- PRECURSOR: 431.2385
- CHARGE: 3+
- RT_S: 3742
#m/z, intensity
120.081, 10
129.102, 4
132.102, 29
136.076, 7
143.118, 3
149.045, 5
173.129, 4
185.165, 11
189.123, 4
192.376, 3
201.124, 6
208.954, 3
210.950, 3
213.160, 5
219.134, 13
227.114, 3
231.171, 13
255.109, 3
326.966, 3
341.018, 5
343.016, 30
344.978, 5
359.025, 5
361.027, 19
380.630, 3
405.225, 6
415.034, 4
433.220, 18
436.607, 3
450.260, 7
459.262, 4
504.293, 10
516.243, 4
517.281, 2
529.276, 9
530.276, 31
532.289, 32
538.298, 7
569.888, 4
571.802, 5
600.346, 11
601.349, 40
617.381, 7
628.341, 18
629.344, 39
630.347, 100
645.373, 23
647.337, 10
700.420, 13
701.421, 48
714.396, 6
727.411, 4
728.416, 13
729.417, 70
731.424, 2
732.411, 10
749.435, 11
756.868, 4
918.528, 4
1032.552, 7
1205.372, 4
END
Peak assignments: 132.102 -> y1; 189.123 -> y2; 647.337 -> y7; 433.220 -> b3; 532.289 -> b4; 645.373 -> b5; 732.411 -> b6; 459.262 -> b8++; 1032.552 -> b9; 628.341 -> b5-NH3; 714.396 -> b6-H2O; 450.260 -> b8-H2O++; 571.802 -> b11-H2O++; 405.225 -> a3; 504.293 -> a4; 617.381 -> a5; 120.081 -> immonium F
Likeliest peptide: REFVLSKGDAGL
Chance of being right: 99%
Formula: C57H94N16O18
Theoretical neutral mass: 1290.6932 Da
Intensity explained: 26%
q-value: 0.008
Protein: Indoleamine 2,3-dioxygenase 1 (IDO1, P14902)
Species: Homo sapiens
Neutral mass: 1290.694 Da

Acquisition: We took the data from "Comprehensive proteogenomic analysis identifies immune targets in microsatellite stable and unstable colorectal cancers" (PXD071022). The sample comes from Homo sapiens. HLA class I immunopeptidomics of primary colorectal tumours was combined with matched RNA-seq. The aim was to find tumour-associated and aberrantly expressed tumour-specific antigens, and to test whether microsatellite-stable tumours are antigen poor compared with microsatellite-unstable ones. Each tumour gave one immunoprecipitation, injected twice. The peptides were analyzed without enzymatic digestion. Acquisition was done on Orbitrap Ascend.